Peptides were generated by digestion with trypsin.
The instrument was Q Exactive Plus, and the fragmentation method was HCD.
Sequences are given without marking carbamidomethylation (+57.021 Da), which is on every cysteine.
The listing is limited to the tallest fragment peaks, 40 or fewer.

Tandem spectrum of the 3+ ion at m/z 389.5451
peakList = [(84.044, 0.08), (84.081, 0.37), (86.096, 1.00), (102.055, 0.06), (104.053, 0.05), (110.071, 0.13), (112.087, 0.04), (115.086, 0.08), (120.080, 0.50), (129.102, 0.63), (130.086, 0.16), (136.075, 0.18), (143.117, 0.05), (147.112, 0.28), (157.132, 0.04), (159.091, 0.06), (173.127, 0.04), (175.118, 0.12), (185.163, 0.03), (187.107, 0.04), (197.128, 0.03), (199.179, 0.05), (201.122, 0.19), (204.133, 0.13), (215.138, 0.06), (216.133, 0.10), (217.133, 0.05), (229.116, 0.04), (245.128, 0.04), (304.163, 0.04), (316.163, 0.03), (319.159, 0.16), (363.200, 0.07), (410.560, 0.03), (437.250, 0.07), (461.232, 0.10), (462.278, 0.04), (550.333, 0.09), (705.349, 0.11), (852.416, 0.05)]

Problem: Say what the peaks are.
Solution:
* 147.112 = y1 +K
* 204.133 = y2 +G
* 319.159 = y3 +N[Deamidated]
* 461.232 = y5 +AA
* 705.349 = y7 +PF
* 852.416 = y8 +F
* 187.107 = b2 +VS
* 129.102 = y1-H2O
* 130.086 = y1-NH3
* 316.163 = internal-PFA
* 363.200 = internal-SKF
* 84.081 = Imm-K-NH3
* 120.080 = Imm-F

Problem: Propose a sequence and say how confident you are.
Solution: VSKFPFAAN[Deamidated]GK
Estimated probability: 0.99

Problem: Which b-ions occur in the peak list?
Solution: b2.